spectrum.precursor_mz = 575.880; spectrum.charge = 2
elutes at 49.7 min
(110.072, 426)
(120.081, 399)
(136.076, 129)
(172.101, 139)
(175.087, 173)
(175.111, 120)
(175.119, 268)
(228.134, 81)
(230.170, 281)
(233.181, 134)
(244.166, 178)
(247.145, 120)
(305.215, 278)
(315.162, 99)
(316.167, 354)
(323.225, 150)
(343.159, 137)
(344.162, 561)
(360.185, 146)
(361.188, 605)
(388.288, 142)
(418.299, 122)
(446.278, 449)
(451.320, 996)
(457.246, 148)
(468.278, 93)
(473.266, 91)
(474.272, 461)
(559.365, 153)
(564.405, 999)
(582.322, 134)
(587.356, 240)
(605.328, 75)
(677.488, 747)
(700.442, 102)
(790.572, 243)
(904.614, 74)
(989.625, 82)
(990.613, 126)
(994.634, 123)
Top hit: FVLNLIK[TMTpro]
How sure: 0.45
Also possible: FVNLLIK[TMTpro], 0.40
Interpreted peaks for the first candidate:
120.081	immonium F
228.134	int(LN)
247.145	b2
305.215	cleaved tag
446.278	a4
451.320	y1
457.246	b4-NH3
474.272	b4
559.365	a5
564.405	y2
587.356	b5
677.488	y3
700.442	b6
904.614	y5

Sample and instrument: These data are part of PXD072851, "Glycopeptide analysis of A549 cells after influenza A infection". Host proteins cross-linked to influenza A haemagglutinin were knocked down by siRNA in A549 cells, and the effect on the host proteome and on haemagglutinin glycosylation after infection was measured. Full proteome and glycopeptide-enriched samples were TMT-labelled, pooled and pre-fractionated before LC-MS/MS; these runs are full-proteome fractions of one TMT set. Conditions of this sample: organism: Homo sapiens; influenza A virus; strain: A549; material: cells; fraction: F14. The protease used was trypsin. Fragmentation was done with HCD.